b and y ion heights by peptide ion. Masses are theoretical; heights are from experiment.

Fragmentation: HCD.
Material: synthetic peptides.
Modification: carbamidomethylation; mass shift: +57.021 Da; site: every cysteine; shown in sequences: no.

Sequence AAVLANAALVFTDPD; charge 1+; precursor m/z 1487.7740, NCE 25
* mz=611.351, ab=26, ann=b7
* mz=682.388, ab=42, ann=b8
* mz=795.472, ab=96, ann=b9
* mz=894.541, ab=100, ann=b10
* mz=1041.609, ab=27, ann=b11

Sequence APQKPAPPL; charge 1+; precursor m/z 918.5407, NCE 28
* mz=297.156, ab=13, ann=b3
* mz=326.207, ab=58, ann=y3
* mz=425.251, ab=45, ann=b4
* mz=494.297, ab=32, ann=y5
* mz=522.303, ab=15, ann=b5
* mz=593.341, ab=100, ann=b6
* mz=622.392, ab=25, ann=y6
* mz=690.393, ab=11, ann=b7
* mz=750.451, ab=9, ann=y7

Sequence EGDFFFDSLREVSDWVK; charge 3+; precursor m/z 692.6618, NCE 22
* mz=147.113, ab=1, ann=y1
* mz=187.071, ab=1, ann=b2
* mz=302.098, ab=3, ann=b3
* mz=432.261, ab=1, ann=y3
* mz=449.167, ab=2, ann=b4
* mz=509.769, ab=4, ann=y8^2+
* mz=566.311, ab=2, ann=y9^2+
* mz=596.235, ab=2, ann=b5
* mz=609.828, ab=9, ann=y10^2+
* mz=634.320, ab=9, ann=y5
* mz=667.341, ab=31, ann=y11^2+
* mz=733.388, ab=1, ann=y6
* mz=740.875, ab=100, ann=y12^2+
* mz=814.409, ab=67, ann=y13^2+
* mz=862.430, ab=2, ann=y7
* mz=887.944, ab=10, ann=y14^2+
* mz=945.457, ab=7, ann=y15^2+
* mz=973.968, ab=2, ann=y16^2+

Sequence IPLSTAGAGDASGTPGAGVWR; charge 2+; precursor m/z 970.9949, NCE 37
* mz=175.119, ab=54, ann=y1
* mz=211.144, ab=95, ann=b2
* mz=742.399, ab=78, ann=y7
* mz=900.469, ab=26, ann=y9
* mz=987.501, ab=39, ann=y10
* mz=1058.538, ab=100, ann=y11
* mz=1173.565, ab=26, ann=y12
* mz=1230.586, ab=54, ann=y13
* mz=1301.623, ab=19, ann=y14
* mz=1358.645, ab=97, ann=y15
* mz=1429.682, ab=30, ann=y16
* mz=1530.729, ab=28, ann=y17
* mz=1617.762, ab=45, ann=y18
* mz=1730.846, ab=19, ann=y19

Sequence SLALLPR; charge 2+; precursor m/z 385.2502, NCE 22
* mz=175.119, ab=1, ann=y1
* mz=201.123, ab=38, ann=b2
* mz=249.674, ab=1, ann=y4^2+
* mz=272.160, ab=18, ann=b3
* mz=285.192, ab=4, ann=y5^2+
* mz=341.734, ab=2, ann=y6^2+
* mz=385.256, ab=37, ann=y3
* mz=498.340, ab=27, ann=y4
* mz=569.377, ab=100, ann=y5
* mz=682.461, ab=1, ann=y6

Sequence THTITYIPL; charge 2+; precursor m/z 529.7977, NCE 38
* mz=132.102, ab=6, ann=y1
* mz=229.155, ab=100, ann=y2
* mz=239.114, ab=26, ann=b2
* mz=340.162, ab=15, ann=b3
* mz=453.246, ab=3, ann=b4
* mz=554.293, ab=4, ann=b5
* mz=717.357, ab=5, ann=b6

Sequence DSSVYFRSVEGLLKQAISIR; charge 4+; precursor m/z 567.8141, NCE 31
* mz=175.119, ab=9, ann=y1
* mz=203.066, ab=7, ann=b2
* mz=408.259, ab=11, ann=y7^2+
* mz=464.801, ab=9, ann=y8^2+
* mz=488.319, ab=10, ann=y4
* mz=523.986, ab=10, ann=y14^3+
* mz=549.853, ab=7, ann=y10^2+
* mz=559.356, ab=24, ann=y5
* mz=573.009, ab=24, ann=y15^3+
* mz=627.363, ab=100, ann=y16^3+
* mz=660.386, ab=67, ann=y17^3+
* mz=687.415, ab=36, ann=y6
* mz=689.397, ab=66, ann=y18^3+
* mz=707.425, ab=10, ann=y13^2+
* mz=718.407, ab=7, ann=y19^3+
* mz=815.510, ab=9, ann=y7